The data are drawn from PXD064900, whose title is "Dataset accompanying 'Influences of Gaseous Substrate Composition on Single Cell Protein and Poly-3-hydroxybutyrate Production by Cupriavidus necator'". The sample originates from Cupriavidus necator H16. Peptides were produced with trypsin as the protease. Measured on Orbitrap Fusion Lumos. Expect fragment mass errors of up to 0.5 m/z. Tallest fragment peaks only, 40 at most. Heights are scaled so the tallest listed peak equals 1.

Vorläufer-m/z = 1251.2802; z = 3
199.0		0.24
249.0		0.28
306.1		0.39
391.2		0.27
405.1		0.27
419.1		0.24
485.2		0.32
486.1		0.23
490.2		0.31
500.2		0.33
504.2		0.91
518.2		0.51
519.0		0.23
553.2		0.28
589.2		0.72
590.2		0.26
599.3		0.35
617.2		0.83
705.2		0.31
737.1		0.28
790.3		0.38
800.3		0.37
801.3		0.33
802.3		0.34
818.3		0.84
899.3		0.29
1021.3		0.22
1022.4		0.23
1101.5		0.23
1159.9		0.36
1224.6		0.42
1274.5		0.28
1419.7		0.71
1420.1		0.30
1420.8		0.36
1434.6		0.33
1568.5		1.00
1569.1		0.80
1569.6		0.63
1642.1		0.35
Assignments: {"1021.3": "y9", "1419.7": "y13", "1159.9": "y21++", "1568.5": "y29++", "199.0": "b2 +VV", "504.2": "b5 +TM[+15.9949]G", "617.2": "b6 +I", "1101.5": "b11", "1434.6": "b14 +YGI", "599.3": "b6-H2O", "589.2": "a6", "419.1": "a4 or y7++"}
Peptide: VVTM[+15.9949]GIPSNGEYGIPADTM[+15.9949]FGYPVTTANGKYEIVK, probable, 90%
PTMs: oxidation on M4 and oxidation on M19
Formula: C168H259N39O54S2
Bond coverage: 7 of 34
Species: Cupriavidus necator